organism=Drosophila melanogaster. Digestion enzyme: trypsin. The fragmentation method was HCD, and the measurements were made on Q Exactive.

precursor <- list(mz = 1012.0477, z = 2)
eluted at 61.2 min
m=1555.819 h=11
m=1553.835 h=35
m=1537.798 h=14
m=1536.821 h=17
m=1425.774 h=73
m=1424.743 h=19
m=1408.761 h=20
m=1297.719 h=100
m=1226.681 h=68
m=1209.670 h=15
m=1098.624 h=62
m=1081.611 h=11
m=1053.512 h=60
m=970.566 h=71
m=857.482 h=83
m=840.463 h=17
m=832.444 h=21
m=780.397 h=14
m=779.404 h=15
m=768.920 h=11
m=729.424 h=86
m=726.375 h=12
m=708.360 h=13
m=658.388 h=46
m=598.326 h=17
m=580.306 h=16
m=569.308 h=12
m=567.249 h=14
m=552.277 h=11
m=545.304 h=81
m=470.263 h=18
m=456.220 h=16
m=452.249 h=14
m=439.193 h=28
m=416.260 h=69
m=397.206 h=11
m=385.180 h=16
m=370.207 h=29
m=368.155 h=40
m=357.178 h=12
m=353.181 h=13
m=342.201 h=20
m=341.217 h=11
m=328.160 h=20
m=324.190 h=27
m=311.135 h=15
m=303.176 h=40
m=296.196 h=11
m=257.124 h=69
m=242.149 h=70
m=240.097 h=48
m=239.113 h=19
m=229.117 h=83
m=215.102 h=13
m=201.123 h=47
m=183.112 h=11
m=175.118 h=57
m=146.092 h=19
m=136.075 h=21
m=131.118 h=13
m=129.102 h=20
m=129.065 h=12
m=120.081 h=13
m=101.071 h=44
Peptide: EVIQQQAQQLQALELQR
Conf.: secure
Modifications: none
Chemical formula: C86H147N27O29
Theoretical neutral mass: 2022.0858 Da
Explained intensity: 74%
Bonds covered: 15 of 16
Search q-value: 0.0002
Species: Drosophila melanogaster
Peptide ends: one end was not made by the enzyme
Order not fixed by the main ion series: E1-V2
Assigned peaks:
ion	m/z
immonium Q	101.071
y1	175.118
a2	201.123
b2	229.117
IQ internal	242.149
QQ internal	257.124
y2	303.176
b3-H2O	324.190
QQA internal	328.160
VIQ internal	341.217
b3	342.201
IQQ internal	370.207
QQQ internal	385.180
y3	416.260
b4-H2O	452.249
QQQA internal	456.220
b4	470.263
y4	545.304
b5-H2O	580.306
y5	658.388
b6-H2O	708.360
b6	726.375
y6	729.424
b7-H2O	779.404
y14-H2O^2	832.444
y7-NH3	840.463
y7	857.482
y8	970.566
y9	1098.624
y10	1226.681
y11	1297.719
y12-NH3	1408.761
y12	1425.774
y13-NH3	1536.821
y13	1553.835